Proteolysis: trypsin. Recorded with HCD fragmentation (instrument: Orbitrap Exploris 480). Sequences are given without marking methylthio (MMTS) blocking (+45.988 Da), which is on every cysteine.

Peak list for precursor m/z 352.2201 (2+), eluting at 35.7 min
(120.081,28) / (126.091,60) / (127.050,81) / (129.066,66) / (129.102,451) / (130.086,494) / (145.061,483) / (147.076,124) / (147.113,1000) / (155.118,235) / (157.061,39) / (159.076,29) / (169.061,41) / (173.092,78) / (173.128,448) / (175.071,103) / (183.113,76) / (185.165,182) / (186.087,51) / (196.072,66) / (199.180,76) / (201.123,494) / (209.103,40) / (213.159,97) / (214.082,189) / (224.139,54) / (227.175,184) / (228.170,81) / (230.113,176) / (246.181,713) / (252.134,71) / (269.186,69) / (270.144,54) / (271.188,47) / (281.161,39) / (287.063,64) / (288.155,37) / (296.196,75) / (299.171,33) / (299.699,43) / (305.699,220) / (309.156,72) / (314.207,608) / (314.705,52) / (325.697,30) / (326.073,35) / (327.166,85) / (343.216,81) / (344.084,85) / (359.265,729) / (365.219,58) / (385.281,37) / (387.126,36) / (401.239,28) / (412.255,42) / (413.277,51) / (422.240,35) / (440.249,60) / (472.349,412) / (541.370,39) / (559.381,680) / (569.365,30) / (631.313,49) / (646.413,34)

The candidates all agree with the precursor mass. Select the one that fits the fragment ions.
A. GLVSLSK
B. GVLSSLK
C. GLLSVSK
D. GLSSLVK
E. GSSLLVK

Answer: E
Ion types: b and y; matched: 2 for A, 2 for B, 2 for C, 4 for D and 7 for E.

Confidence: firm
Peak annotations: b2-H2O 127.050 | y1-H2O 129.102 | y1-NH3 130.086 | b2 145.061 | int SS-CO 147.076 | y1 147.113 | int SS-H2O 157.061 | int SL-CO 173.128 | int SS 175.071 | int SL-H2O 183.113 | int LV-CO 185.165 | int LL-CO 199.180 | int SL 201.123 | int LV 213.159 | b3-H2O 214.082 | int LL 227.175 | y2-H2O 228.170 | y2 246.181 | int SSL-H2O 270.144 | y5-H2O++ 271.188 | int SSL 288.155 | int SLL-H2O 296.196 | int SLL 314.207 | y6-H2O++ 314.705 | b4-H2O 327.166 | precursor-H2O++ 343.216 | y3 359.265 | int SSLL 401.239 | int SLLV 413.277 | b5-H2O 440.249 | y4 472.349 | y5-H2O 541.370 | y5 559.381 | y6 646.413